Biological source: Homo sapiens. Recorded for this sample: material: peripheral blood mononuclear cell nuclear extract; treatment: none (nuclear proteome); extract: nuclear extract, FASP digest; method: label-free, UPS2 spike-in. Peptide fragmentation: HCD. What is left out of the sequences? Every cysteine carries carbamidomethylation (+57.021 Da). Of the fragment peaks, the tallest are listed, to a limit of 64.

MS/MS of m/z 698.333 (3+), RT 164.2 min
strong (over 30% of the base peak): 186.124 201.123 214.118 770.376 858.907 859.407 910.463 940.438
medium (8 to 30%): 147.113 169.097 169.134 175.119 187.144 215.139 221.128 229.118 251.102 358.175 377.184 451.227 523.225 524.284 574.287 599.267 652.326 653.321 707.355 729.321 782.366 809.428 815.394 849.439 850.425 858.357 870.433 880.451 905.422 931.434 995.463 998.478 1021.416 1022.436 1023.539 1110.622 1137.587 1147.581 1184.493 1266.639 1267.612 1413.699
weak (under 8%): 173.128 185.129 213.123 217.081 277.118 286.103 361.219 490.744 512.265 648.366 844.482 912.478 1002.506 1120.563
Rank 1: NVYSSEFENIKEEYSVR
Match confidence: 99%
Mods: none; Molecular formula: C92H137N23O33; Theoretical neutral mass: 2091.9749 Da; Cleavages seen: 13 of 16; Species: Homo sapiens
Interpreted peaks:
- 175.119: y1+
- 186.124: a2+
- 214.118: b2+
- 217.081: int(SE)
- 251.102: int(YS)
- 277.118: int(EF)
- 361.219: y3+
- 377.184: b3+
- 524.284: y4+
- 653.321: y5+
- 707.355: y11++
- 782.366: y6+
- 815.394: y13++
- 858.907: y14++
- 859.407: y14++ isotope
- 910.463: y7+
- 931.434: y15-H2O++
- 940.438: y15++
- 1023.539: y8+
- 1120.563: y9-NH3+
- 1137.587: y9+
- 1266.639: y10+
- 1413.699: y11+